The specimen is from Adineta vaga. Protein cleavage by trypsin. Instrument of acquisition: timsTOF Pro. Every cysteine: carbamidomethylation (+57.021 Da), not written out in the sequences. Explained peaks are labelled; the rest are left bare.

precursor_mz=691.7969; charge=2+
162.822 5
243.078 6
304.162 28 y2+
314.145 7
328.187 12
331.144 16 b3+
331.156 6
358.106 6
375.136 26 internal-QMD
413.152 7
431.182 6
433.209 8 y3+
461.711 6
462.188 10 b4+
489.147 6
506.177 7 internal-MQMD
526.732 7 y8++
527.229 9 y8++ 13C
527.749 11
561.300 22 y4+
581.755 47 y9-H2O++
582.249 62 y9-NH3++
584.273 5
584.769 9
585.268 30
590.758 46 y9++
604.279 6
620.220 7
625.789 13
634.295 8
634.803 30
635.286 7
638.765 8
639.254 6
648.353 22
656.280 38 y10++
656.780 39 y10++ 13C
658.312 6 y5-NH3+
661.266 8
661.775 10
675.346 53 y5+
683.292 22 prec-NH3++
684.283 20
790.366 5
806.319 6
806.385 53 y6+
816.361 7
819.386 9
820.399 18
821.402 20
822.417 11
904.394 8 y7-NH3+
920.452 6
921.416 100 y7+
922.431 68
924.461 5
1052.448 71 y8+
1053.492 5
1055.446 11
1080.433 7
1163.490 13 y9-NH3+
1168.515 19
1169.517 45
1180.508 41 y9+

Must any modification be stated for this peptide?
Nope.

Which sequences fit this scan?
AMQMDMNKEER
Assignment confidence: 99%

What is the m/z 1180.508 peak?
mz=1180.508; ion=y9+; description=the last 9 residues (QMDMNKEER), charge 1+

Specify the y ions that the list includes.
y2, y3, y4, y5, y6, y7, y8, y9 and y10.